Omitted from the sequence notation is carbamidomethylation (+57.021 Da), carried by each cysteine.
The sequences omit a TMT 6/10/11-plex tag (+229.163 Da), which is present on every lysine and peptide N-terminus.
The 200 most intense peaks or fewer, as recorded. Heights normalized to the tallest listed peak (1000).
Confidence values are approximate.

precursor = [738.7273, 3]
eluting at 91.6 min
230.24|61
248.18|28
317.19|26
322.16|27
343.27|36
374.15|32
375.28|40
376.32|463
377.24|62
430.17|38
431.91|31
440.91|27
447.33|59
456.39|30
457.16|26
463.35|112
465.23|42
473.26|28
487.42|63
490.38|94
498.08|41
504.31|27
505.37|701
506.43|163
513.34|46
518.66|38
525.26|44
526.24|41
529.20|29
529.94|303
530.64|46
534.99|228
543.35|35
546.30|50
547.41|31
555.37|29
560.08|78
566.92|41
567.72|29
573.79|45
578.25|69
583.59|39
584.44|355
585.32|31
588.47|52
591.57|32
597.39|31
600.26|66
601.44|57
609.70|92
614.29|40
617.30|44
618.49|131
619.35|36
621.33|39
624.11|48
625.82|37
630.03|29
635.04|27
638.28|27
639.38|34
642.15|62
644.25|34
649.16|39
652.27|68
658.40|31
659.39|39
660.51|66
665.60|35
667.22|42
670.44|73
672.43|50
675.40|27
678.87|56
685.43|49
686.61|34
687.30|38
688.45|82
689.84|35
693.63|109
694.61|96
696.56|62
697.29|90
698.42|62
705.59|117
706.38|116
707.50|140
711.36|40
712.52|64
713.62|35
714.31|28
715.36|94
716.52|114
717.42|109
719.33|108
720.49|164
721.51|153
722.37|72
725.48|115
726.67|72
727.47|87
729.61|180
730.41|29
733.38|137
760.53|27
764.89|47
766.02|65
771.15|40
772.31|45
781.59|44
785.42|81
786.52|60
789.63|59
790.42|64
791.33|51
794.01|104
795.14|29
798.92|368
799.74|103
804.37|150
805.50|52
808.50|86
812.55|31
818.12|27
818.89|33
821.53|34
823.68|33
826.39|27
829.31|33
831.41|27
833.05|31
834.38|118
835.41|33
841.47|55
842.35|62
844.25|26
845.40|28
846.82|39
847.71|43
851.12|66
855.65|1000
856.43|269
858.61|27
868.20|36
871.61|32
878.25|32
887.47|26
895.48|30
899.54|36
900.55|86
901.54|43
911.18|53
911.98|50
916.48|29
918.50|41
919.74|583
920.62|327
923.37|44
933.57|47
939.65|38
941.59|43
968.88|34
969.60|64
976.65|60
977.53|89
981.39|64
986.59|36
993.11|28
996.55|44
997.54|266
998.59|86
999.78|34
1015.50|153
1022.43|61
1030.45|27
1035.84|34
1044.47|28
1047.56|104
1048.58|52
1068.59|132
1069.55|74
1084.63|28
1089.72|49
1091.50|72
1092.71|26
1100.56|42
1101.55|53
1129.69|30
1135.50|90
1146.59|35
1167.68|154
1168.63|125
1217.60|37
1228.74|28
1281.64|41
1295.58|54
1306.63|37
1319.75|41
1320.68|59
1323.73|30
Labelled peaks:
376.32: y1 +K
505.37: y2 +E
618.49: y3 +I
733.38: y4 +D
804.37: y5 +A
1047.56: y7 +QD
609.70: y9^2 +AV
997.54: b9
1068.59: b10 +A
534.99: b10^2
1167.68: b11 +V
584.44: b11^2
798.92: b15^2
855.65: b16^2 +I
715.36: y4-H2O
716.52: y4-NH3
693.63: y11-H2O^2
490.38: b9-H2O^2
919.74: b17^2 or y6
377.24: y1 M+1
506.43: y2 M+1
619.35: y3 M+1
805.50: y5 M+1
998.59: b9 M+1
1048.58: y7 M+1
1069.55: b10 M+1
1168.63: b11 M+1
Peptide: SGPPEGGSVAVQDADIEK
Confidence: very high
Mods: only the fixed ones
Calculated mass: 2213.1581 Da
Bond coverage: 8 of 17
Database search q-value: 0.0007
Precursor neutral mass: 2213.160 Da
Residues the ladder does not order: S1-V9, Q12-D13

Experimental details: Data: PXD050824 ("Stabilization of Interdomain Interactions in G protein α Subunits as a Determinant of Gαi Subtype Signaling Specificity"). Species sampled: Homo sapiens. Proximity-labeling proteomics compared the interaction partners of the closely related G protein subunits Gαi1 and Gαi2 to explain why Gαi1 engages targets such as PDZ-RhoGEF more strongly. Labeled proteins were digested on bead, multiplexed with TMT 11-plex and fractionated, so each run mixes all conditions. Proteolysis: trypsin. Spectra from Orbitrap Fusion, fragmentation method CID. Fragment m/z values are accurate only to about 0.5.